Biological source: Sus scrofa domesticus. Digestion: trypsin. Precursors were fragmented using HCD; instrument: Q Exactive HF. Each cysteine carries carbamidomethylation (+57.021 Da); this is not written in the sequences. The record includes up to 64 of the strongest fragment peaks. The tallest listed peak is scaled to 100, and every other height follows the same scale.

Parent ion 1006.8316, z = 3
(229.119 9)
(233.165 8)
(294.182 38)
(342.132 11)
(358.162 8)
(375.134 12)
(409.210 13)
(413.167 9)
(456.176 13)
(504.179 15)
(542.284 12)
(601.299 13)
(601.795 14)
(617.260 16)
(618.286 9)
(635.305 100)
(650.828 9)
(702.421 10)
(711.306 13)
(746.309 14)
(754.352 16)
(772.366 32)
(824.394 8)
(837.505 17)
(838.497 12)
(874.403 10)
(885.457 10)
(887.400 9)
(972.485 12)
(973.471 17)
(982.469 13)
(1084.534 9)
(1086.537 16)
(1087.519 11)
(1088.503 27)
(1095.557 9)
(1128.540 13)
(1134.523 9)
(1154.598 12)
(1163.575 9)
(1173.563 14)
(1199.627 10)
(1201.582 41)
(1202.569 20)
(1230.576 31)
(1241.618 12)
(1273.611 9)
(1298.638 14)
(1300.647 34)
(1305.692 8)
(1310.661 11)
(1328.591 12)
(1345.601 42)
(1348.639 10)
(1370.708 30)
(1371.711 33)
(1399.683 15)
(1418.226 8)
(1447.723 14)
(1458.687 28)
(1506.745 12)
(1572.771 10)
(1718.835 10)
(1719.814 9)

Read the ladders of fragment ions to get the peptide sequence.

From precursor m/z 1006.8316 and charge 3+, the neutral mass comes to 3017.473 Da.

Beginning at water plus a proton (19.018), read the y ions from the C-terminus:
y2 294.182: +275.164 = a gap that may be F + K (this step gives no order)
y3 409.210: +115.028 = D
y5 635.305: +226.095 = a gap that may be E + P (this step gives no order)
y6 772.366: +137.061 = H
y7 885.457: +113.091 = L/I
y8 972.485: +87.028 = S
y9 1086.537: +114.052 = N
y10 1173.563: +87.026 = S
y11 1230.576: +57.013 = G
y12 1345.601: +115.025 = D
y13 1458.687: +113.086 = L/I
y15 1718.835: +260.148 = a gap that may be F + L/I (this step gives no order)
What remains between the final y ion and the whole peptide (MH+)? 1299.65 = a stretch that the mass alone does not identify

We read the b series from the N-terminus, starting from a proton (1.007):
b? 375.134: +374.127 = a stretch that the mass alone does not identify
b? 504.179: +129.045 = E
b? 617.260: +113.081 = L/I
b? 746.309: +129.049 = E
b? 874.403: +128.094 = K
b? 973.471: +99.068 = V
b? 1088.503: +115.032 = D
b? 1201.582: +113.079 = L/I
b? 1300.647: +99.065 = V
b? 1447.723: +147.076 = F

The complement of y 1458.687 lies 113.08 from b 1447.723: L/I

That gives {374.127}ELEKVDLVFLLDGSNSLH{226.095}D{275.164}; these steps do not settle the rest. Any L could be I.

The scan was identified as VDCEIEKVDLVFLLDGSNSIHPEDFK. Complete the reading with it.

VDC[Carbamidomethyl] accounts for the 374.127 gap (calc. 374.126).
PE accounts for the 226.095 gap (calc. 226.095).
FK accounts for the 275.164 gap (calc. 275.163).
Its calculated mass is 3017.469 Da, and the precursor gives 3017.473.

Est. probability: 0.99
Fragment matches: y2 at 294.182, y3 at 409.210, y5 at 635.305, y6 at 772.366, y7 at 885.457, y8 at 972.485, y9 at 1086.537, y10 at 1173.563, y11 at 1230.576, y12 at 1345.601, y13 at 1458.687, y15 at 1718.835, b3 at 375.134, b4 at 504.179, b5 at 617.260, b6 at 746.309, b7 at 874.403, b8 at 973.471, b9 at 1088.503, b10 at 1201.582, b10^2 at 601.299, b11 at 1300.647, b11^2 at 650.828, b12 at 1447.723, y5-17 at 618.286, y6-18 at 754.352, y12-17 at 1328.591, DL internal at 229.119, PED internal at 342.132, b10^2 M+1 at 601.795